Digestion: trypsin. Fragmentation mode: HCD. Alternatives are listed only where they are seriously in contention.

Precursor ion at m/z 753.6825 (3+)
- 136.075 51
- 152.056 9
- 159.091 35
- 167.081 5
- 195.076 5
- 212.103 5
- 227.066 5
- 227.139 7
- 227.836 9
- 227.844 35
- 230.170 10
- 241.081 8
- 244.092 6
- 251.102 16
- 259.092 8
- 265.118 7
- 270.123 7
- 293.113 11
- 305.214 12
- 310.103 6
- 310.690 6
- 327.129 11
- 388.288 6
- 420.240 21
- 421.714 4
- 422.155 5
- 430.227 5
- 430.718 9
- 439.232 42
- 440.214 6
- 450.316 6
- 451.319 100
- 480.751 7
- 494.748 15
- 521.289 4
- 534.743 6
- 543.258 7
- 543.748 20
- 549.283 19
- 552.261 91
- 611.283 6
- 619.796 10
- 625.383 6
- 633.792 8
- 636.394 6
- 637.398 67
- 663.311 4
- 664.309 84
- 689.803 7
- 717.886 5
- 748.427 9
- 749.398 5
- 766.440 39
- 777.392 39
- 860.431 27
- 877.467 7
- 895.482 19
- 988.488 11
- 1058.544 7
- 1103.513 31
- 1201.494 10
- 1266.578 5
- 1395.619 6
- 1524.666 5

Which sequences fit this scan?
  (tmtpro)-DEDLT(ph)QDYEEWK(tmtpro): confident, 99%

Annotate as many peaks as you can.
ion	m/z
Y immonium	136.08
W immonium	159.09
internal EE-H2O	241.08
internal QD	244.09
internal EE	259.09
internal YE-CO	265.12
internal YE	293.11
tag ion	305.21
y2-NH3(2+)	310.69
b1	420.24
internal YEE	422.16
y1	451.32
a2	521.29
b2	549.28
y2	637.40
b3	664.31
y3-H2O	748.43
a4	749.40
y3	766.44
b4	777.39
b5-H3PO4	860.43
y4-H2O	877.47
y4	895.48
b6-H3PO4	988.49
y5	1058.54
b7-H3PO4	1103.51
b7	1201.49
b8-H3PO4	1266.58
b9-H3PO4	1395.62
b10-H3PO4	1524.67

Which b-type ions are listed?
b1, b2, b3, b4 and b7.

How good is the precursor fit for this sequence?
From the calculated m/z, 753.6832, an error of -0.9 ppm follows.